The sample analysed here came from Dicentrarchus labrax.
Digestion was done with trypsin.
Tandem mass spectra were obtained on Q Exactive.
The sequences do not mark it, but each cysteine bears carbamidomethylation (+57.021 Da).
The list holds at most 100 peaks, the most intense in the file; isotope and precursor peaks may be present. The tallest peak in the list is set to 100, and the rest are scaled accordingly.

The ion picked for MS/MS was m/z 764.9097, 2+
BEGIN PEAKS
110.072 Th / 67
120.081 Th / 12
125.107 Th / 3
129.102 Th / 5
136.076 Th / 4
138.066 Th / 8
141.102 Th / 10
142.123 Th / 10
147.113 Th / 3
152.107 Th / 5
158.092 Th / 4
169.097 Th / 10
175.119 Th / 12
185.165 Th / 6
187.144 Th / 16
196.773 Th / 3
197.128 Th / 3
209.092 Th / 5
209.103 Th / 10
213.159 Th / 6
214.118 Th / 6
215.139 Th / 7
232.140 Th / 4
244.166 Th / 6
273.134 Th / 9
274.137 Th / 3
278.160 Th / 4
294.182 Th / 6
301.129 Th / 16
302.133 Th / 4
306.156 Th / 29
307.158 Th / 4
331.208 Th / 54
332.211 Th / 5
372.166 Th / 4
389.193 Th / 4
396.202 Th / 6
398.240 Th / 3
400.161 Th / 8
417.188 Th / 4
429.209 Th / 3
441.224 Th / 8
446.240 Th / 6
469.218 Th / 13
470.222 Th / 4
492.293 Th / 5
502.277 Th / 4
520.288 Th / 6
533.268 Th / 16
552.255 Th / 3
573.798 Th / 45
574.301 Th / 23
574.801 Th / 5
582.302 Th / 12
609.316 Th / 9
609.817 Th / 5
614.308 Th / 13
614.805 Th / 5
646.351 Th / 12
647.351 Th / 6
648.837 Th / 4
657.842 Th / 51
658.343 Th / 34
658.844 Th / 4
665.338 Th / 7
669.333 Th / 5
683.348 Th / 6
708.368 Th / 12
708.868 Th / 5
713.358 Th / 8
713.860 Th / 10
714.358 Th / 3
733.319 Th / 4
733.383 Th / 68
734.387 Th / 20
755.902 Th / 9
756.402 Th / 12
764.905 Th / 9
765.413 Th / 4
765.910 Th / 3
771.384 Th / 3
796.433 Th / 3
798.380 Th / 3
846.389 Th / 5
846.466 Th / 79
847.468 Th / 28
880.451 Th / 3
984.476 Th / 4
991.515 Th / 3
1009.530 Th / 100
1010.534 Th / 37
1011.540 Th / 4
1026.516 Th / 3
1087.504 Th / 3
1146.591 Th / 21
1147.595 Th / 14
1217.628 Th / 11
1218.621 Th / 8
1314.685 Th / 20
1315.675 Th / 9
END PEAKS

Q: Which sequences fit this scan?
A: LTPAHYLSLSDVGR
Confidence: 99%
Other contenders: none close

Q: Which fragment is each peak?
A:
110.07	imm. H
136.08	imm. Y
141.10	PA-28 internal
158.09	y1-17
169.10	PA internal
175.12	y1
187.14	a2
197.13	b2-18
209.10	AH internal
215.14	b2
232.14	y2
273.13	HY-28 internal
274.14	HY-28 internal iso1
294.18	b3-18
301.13	HY internal
302.13	SDV internal
306.16	PAH internal
307.16	PAH internal iso1
331.21	y3
332.21	y3 iso1
372.17	AHY internal
429.21	y4-17
446.24	y4
469.22	PAHY internal
470.22	PAHY internal iso1
492.29	a5
502.28	b5-18
520.29	b5
533.27	y5
573.80	y10(2+)
574.30	y10(2+) iso1
574.80	y10(2+) iso2
582.30	PAHYL internal
609.32	y11(2+)
609.82	y11(2+) iso1
646.35	y6
647.35	y6 iso1
648.84	y12-18(2+)
657.84	y12(2+)
658.34	y12(2+) iso1
658.84	y12(2+) iso2
665.34	b6-18
669.33	PAHYLS internal
683.35	b6
708.37	y13(2+)
708.87	y13(2+) iso1
733.38	y7
734.39	y7 iso1
755.90	precursor-18(2+)
756.40	precursor-17(2+)
764.91	precursor(2+)
765.41	precursor(2+) iso1
765.91	precursor(2+) iso2
796.43	b7
846.47	y8
847.47	y8 iso1
991.52	y9-18
1009.53	y9
1010.53	y9 iso1
1011.54	y9 iso2
1146.59	y10
1147.60	y10 iso1
1217.63	y11
1218.62	y11 iso1
1314.69	y12

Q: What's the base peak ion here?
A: m/z 1009.530 corresponds to y9, i.e. the last 9 residues (YLSLSDVGR), charge 1+.